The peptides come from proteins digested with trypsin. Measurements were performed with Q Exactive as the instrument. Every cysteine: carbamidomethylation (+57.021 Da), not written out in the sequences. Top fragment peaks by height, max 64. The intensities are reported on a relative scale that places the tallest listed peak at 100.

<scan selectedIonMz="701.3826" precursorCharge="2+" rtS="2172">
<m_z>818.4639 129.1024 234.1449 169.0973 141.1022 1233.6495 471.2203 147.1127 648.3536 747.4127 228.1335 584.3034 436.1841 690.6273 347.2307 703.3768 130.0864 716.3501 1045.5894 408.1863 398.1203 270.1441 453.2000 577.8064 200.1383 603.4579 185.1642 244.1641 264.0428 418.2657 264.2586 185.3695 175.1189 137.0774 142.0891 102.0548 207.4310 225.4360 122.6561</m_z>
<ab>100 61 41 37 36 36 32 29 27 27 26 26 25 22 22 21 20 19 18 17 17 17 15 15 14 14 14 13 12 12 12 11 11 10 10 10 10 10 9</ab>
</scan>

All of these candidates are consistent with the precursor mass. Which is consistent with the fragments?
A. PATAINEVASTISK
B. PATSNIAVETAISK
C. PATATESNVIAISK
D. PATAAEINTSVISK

B. Matches among the b and y ions: 6 for A, 11 for B, 7 for C and 6 for D.

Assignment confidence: firm
Ions assigned: y_8 818.4639; y_1-H2O 129.1024; y_2 234.1449; b_2 169.0973; a_2 141.1022; b_5 471.2203; y_1 147.1127; y_6 648.3536; NI internal 228.1335; b_6 584.3034; y_3 347.2307; y_1-NH3 130.0864; y_10 1045.5894; b_3 270.1441; NI-CO internal 200.1383; y_4 418.2657; Imm-E 102.0548